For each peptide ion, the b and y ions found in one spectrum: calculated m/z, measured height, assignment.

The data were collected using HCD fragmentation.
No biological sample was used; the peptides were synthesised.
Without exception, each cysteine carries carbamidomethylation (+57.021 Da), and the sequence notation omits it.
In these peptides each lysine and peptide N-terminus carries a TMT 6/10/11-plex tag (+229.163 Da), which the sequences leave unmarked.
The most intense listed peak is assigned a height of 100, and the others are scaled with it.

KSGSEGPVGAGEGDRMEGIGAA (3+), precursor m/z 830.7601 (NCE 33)
161.092 12 y2
218.114 8 y3
294.218 7 b1²⁺
331.198 1 y4
337.734 4 b2²⁺
366.244 6 b3²⁺
388.219 2 y5
409.760 12 b4²⁺
474.282 62 b5²⁺
502.792 77 b6²⁺
551.319 49 b7²⁺
600.853 100 b8²⁺
629.364 72 b9²⁺
664.882 55 b10²⁺
674.460 2 b2
693.393 19 b11²⁺
731.482 3 b3
757.914 28 b12²⁺
786.425 9 b13²⁺
804.403 29 y8
818.514 5 b4
843.939 34 b14²⁺
921.989 3 b15²⁺
947.556 13 b5
976.452 19 y10
987.509 3 b16²⁺
1004.578 20 b6
1052.031 9 b17²⁺
1080.541 14 b18²⁺
1105.494 6 y11
1137.083 14 b19²⁺
1162.516 30 y12
1165.594 14 b20²⁺
1200.699 5 b8
1233.553 14 y13
1257.720 2 b9
1290.574 46 y14
1389.643 5 y15
1486.695 5 y16
1543.717 9 y17

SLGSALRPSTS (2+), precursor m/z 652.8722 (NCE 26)
207.098 2 y2
317.202 20 b1
391.182 32 y4
430.286 18 b2
457.785 100 b7²⁺
487.308 7 b3
547.283 6 y5
549.827 6 b9²⁺
574.340 9 b4
600.351 49 b10²⁺
645.377 25 b5
731.405 6 y7
758.461 15 b6
818.437 9 y8
875.458 28 y9
914.562 9 b7
988.542 23 y10

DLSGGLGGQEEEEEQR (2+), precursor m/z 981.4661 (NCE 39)
175.119 35 y1
303.178 56 y2
345.197 100 b1
432.220 21 y3
458.281 30 b2
545.313 22 b3
561.263 18 y4
602.335 17 b4
659.356 42 b5
690.305 21 y5
772.440 26 b6
819.348 17 y6
829.462 19 b7
886.483 14 b8
948.391 6 y7
1014.542 12 b9
1133.471 8 y9
1143.584 11 b10
1190.492 21 y10
1272.627 7 b11
1303.576 6 y11
1360.598 6 y12
1401.670 5 b12
1417.619 16 y13
1504.651 18 y14
1617.735 16 y15

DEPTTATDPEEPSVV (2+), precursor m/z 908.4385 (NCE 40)
217.155 15 y2
304.187 4 y3
345.197 39 b1
401.239 27 y4
474.240 69 b2
571.292 8 b3
672.340 19 b4
773.388 27 b5
844.425 29 b6
945.473 15 b7
1060.500 100 b8
1286.595 8 b10
1415.638 4 b11

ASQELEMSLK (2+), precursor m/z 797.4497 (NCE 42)
301.207 88 b1
376.276 96 y1
388.239 60 b2
489.360 29 y2
516.298 50 b3
576.392 35 y3
645.341 100 b4
647.350 4 y9²⁺
707.432 26 y4
758.425 35 b5
836.475 13 y5
887.467 51 b6
949.559 8 y6
1018.508 12 b7
1105.540 9 b8
1206.660 1 y8
1218.624 2 b9
1293.692 2 y9

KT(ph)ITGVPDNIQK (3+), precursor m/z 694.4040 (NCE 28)
294.218 6 b1²⁺
376.276 18 y1
384.725 35 b2²⁺
441.267 22 b3²⁺
472.274 43 y6²⁺
491.791 5 b4²⁺
504.334 30 y2
520.301 15 b5²⁺
569.836 100 b6²⁺
587.428 1 b1
617.418 7 y3
618.362 2 b7²⁺
675.875 19 b8²⁺
731.461 22 y4
732.897 6 b9²⁺
789.439 7 b10²⁺
846.488 5 y5
853.468 1 b11²⁺
943.541 60 y6
1042.609 3 y7
1099.631 8 y8
1138.664 6 b6
1200.679 10 y9
1313.763 7 y10

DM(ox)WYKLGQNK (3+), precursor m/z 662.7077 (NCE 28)
345.197 91 b1
376.276 31 y1
490.319 37 y2
492.233 20 b2
573.374 51 y6²⁺
599.820 83 b5²⁺
618.377 48 y3
654.906 52 y7²⁺
656.362 95 b6²⁺
675.399 100 y4
678.312 12 b3
684.873 31 b7²⁺
747.945 37 y8²⁺
748.902 24 b8²⁺
788.483 41 y5
805.924 14 b9²⁺
821.463 34 y9²⁺
841.375 6 b4

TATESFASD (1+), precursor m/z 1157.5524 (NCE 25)
331.218 17 b1
402.255 25 b2
503.303 25 b3
632.345 67 b4
719.377 50 b5
866.446 71 b6
937.483 100 b7
1024.515 64 b8

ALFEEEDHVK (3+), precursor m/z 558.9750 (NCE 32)
301.207 9 b1
306.705 53 y3²⁺
364.219 21 y4²⁺
376.276 100 y1
414.291 15 b2
428.740 8 y5²⁺
475.344 78 y2
493.261 8 y6²⁺
557.783 1 y7²⁺
561.360 15 b3
600.790 29 b8²⁺
612.403 15 y3
631.317 3 y8²⁺
650.325 5 b9²⁺
687.859 2 y9²⁺
690.402 21 b4
727.430 6 y4
819.445 15 b5
856.473 2 y5
948.488 9 b6
985.515 1 y6
1063.515 33 b7

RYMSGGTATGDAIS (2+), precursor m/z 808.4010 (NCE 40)
219.134 2 y2
386.271 3 b1
491.753 8 b7²⁺
527.271 10 b8²⁺
577.795 8 b9²⁺
606.306 7 b10²⁺
663.819 100 b11²⁺
680.375 1 b3
699.338 5 b12²⁺
824.429 1 b5
881.450 2 b6
982.498 4 b7
1053.535 3 b8
1326.631 13 b11
1397.668 1 b12

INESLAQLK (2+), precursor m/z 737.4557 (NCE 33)
343.254 87 b1
376.276 100 y1
457.297 31 b2
489.360 49 y2
586.340 53 b3
617.418 47 y3
673.372 48 b4
688.456 60 y4
786.456 53 b5
801.540 22 y5
857.493 41 b6
888.572 45 y6
985.552 47 b7
1017.614 15 y7
1098.636 33 b8
1131.657 67 y8

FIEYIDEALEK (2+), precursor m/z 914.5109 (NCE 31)
376.276 90 y1
377.239 100 b1
490.323 58 b2
505.318 43 y2
618.402 39 y3
619.365 92 b3
689.440 36 y4
782.429 68 b4
818.482 74 y5
895.513 48 b5
933.509 74 y6
1010.540 99 b6
1046.593 54 y7
1139.582 52 b7
1209.656 68 y8
1323.703 27 b9
1338.699 71 y9
1451.783 58 y10
1452.746 57 b10

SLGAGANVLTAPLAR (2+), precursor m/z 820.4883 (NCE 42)
175.119 72 y1
246.156 11 y2
317.202 100 b1
430.286 33 b2
456.293 42 y4
487.308 38 b3
527.330 20 y5
558.345 32 b4
615.366 40 b5
628.378 15 y6
686.403 33 b6
741.462 13 y7
800.446 95 b7
840.530 9 y8
899.515 38 b8
954.573 7 y9
1012.599 10 b9
1025.610 4 y10
1082.632 11 y11
1113.646 6 b10
1153.669 7 y12
1210.690 25 y13
1323.774 10 y14